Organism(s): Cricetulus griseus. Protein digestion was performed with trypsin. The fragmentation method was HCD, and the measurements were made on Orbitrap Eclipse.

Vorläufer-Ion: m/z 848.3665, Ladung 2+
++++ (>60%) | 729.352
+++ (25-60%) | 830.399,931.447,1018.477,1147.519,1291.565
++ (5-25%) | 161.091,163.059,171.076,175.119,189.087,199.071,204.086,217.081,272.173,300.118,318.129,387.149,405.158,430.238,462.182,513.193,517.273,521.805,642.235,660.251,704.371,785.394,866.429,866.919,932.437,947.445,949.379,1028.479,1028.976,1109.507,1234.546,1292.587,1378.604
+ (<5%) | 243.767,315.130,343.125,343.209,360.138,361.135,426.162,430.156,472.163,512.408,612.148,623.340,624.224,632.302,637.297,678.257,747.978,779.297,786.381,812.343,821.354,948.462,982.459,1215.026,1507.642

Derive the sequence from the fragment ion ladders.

A neutral mass of 1694.718 Da follows from the precursor at m/z 848.3665 with charge 2+.

The y series is read from the C-terminus and starts from water plus a proton (19.018):
y1 175.119: +156.101 = R
y2 272.173: +97.054 = P
y3 343.209: +71.036 = A
y4 430.238: +87.029 = S
y5 517.273: +87.035 = S
y6 632.302: +115.029 = D
y7 729.352: +97.050 = P
y8 830.399: +101.047 = T
y9 931.447: +101.048 = T
y10 1018.477: +87.030 = S
y11 1147.519: +129.042 = E
y12 1234.546: +87.027 = S
y13 1291.565: +57.019 = G
y14 1378.604: +87.039 = S
y15 1507.642: +129.038 = E
The whole peptide (MH+) lies 188.08 above the last y ion, matching a gap that may be S + T (this step gives no order)

b series | from N-terminus | start H+ (1.007):
b2 189.087: +188.080 = a gap that may be G + M, or S + T (this step gives no order)
b3 318.129: +129.042 = E
b4 405.158: +87.029 = S
b5 462.182: +57.024 = G
b7 678.257: +216.075 = a gap that may be D + T, or E + S (this step gives no order)

From these steps alone: [gap 188.080]ESGSESTTPDSSAPR.

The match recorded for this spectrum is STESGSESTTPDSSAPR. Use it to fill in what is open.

188.080 = ST (calculated 188.080)
The peptide's calculated mass is 1694.723 Da.

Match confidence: 0.99
What each peak is:
- 175.119: y1 +R
- 272.173: y2 +P
- 343.209: y3 +A
- 430.238: y4 +S
- 517.273: y5 +S
- 632.302: y6 +D
- 729.352: y7 +P
- 830.399: y8 +T
- 931.447: y9 +T
- 1018.477: y10 +S
- 1147.519: y11 +E
- 1234.546: y12 +S
- 1291.565: y13 +G
- 1378.604: y14 +S
- 1507.642: y15 +E
- 189.087: b2 +ST
- 318.129: b3 +E
- 405.158: b4 +S
- 462.182: b5 +G
- 678.257: b7 +SE
- 171.076: b2-H2O
- 300.118: b3-H2O
- 387.149: b4-H2O
- 660.251: b7-H2O
- 949.379: b10-H2O
- 161.091: a2
- 199.071: internal ES-H2O
- 217.081: internal ES
- 361.135: internal ESGS